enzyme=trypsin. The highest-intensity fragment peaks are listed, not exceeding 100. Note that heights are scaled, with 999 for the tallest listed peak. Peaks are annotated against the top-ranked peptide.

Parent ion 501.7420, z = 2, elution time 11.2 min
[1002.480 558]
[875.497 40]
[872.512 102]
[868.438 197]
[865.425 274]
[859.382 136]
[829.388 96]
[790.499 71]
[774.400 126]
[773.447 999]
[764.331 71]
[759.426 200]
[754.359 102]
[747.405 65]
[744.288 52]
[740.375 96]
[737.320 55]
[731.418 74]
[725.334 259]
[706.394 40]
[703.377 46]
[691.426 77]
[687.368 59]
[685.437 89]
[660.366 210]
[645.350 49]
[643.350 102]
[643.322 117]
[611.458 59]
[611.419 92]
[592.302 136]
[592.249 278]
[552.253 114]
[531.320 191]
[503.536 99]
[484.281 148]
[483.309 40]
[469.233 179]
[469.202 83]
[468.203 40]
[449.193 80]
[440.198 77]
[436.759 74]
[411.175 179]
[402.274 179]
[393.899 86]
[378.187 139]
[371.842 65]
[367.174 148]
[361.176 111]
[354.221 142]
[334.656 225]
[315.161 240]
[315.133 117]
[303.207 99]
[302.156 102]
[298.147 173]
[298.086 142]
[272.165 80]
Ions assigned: 592.302 y6+; 865.425 y8+; 411.175 b3+; 468.203 b4+; 334.656 b6++; 725.334 b7+; 687.368 y7-H2O+; 1002.480 p+
Match: HC(+57.02)IGLSGMK
Posterior probability: 0.90
Precursor mass error: -9.2 ppm
Backbone bonds with an ion: 5 of 8
Order not fixed by the main ion series: C2-I3, L5-S6, M8-K9